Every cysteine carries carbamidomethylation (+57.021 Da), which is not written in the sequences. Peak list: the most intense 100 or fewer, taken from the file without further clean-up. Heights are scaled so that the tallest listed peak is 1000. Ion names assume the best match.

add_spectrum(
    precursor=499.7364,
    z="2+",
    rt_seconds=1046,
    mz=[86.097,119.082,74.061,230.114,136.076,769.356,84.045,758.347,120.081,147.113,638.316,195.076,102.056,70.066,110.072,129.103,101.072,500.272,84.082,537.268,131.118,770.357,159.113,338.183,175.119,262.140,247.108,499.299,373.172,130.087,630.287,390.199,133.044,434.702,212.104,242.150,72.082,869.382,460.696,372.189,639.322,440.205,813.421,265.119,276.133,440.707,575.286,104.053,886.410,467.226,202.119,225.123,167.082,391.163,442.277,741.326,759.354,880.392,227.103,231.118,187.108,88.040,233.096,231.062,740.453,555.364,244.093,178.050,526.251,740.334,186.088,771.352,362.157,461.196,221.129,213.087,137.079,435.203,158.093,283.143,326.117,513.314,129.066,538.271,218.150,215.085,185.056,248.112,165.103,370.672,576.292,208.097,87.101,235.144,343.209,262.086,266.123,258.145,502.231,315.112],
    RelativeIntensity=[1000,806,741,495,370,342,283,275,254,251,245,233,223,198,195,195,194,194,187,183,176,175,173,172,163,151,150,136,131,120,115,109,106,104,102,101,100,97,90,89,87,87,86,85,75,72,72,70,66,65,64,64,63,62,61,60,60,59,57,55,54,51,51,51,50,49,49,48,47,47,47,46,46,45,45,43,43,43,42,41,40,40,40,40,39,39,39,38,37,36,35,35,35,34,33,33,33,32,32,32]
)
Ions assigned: 147.113 y1 +K, 262.140 y2 +D, 390.199 y3 +Q, 537.268 y4 +F, 638.316 y5 +T, 769.356 y6 +M, 230.114 b2 +TQ, 129.103 y1-H2O, 130.087 y1-NH3, 372.189 y3-H2O, 373.172 y3-NH3, 880.392 y7-NH3, 440.205 y7-H2O++, 212.104 b2-H2O, 213.087 b2-NH3, 74.061 a1, 202.119 a2, 391.163 int FQD, 84.045 imm. Q-NH3, 84.082 imm. K-NH3, 88.040 imm. D, 101.072 imm. Q, 104.053 imm. M, 120.081 imm. F, 231.118 b2 iso1, 440.707 y7-H2O++ iso1, 538.271 y4 iso1, 639.322 y5 iso1, 770.357 y6 iso1
Interpretation: TQMTFQDK (99%)
Modifications: none | Calculated mass: 997.4539 Da | Precursor error: +4.4 ppm | Bonds covered: 6 of 7 | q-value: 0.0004 | Precursor neutral mass: 997.458 Da

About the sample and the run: The sample was digested using trypsin. Spectra were acquired by HCD fragmentation.